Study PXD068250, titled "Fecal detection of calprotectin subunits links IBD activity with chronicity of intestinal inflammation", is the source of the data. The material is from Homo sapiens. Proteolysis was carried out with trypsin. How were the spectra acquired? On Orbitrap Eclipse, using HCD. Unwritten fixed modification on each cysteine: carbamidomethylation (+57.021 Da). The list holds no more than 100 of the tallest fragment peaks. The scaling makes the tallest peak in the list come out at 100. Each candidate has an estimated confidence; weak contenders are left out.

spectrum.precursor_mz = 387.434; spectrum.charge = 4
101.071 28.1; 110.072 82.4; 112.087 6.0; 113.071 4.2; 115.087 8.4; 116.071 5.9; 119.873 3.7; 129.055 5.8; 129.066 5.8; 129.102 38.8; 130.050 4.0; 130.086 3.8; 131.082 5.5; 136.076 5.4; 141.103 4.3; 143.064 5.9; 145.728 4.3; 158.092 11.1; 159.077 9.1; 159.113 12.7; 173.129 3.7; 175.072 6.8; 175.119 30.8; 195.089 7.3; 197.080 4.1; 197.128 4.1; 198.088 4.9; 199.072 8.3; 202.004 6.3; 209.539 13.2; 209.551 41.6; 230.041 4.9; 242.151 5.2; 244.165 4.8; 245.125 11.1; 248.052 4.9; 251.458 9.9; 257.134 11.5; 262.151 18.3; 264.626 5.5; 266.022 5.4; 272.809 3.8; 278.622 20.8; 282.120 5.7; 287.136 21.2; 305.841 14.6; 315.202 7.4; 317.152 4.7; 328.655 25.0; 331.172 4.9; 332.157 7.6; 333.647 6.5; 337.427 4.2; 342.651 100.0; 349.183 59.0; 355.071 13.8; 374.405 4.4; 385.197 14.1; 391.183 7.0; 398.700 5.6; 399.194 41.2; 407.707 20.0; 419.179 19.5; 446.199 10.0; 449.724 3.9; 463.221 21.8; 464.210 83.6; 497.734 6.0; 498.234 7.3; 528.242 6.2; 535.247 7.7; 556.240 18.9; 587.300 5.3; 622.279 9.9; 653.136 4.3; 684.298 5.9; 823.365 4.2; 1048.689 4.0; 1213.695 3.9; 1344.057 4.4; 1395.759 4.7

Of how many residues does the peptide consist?
Peptide length = 14 residues.

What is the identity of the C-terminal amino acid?
Arginine (R)

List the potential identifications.
HGSHHQLQSADSSR (confidence 99%)

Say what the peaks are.
342.651 is b6²⁺; 464.210 is y4; 110.072 is imm H; 349.183 is y3; 399.194 is b7²⁺; 175.119 is y1; 101.071 is imm Q; 463.221 is b8²⁺; 287.136 is int(QSA); 278.622 is b5²⁺; 419.179 is b4; 556.240 is b5; 262.151 is y2; 158.092 is y1-NH3; 245.125 is y2-NH3; 446.199 is y4-H2O; 622.279 is y6; 159.077 is int(SA); 535.247 is y5; 332.157 is y3-NH3; 195.089 is b2; 498.234 is b9-H2O²⁺ M+1; 391.183 is a4; 175.072 is int(SS); 333.647 is b6-H2O²⁺; 528.242 is a5; 112.087 is imm R-NH3; 497.734 is b9-H2O²⁺; 684.298 is b6; 282.120 is b3; 131.082 is int(SA-CO); 242.151 is int(QL); 331.172 is y3-H2O

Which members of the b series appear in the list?
b2, b3, b4, b5, b6, b7 and b8.

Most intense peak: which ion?
m/z 342.651, ion b6²⁺, the first 6 residues (HGSHHQ), charge 2+.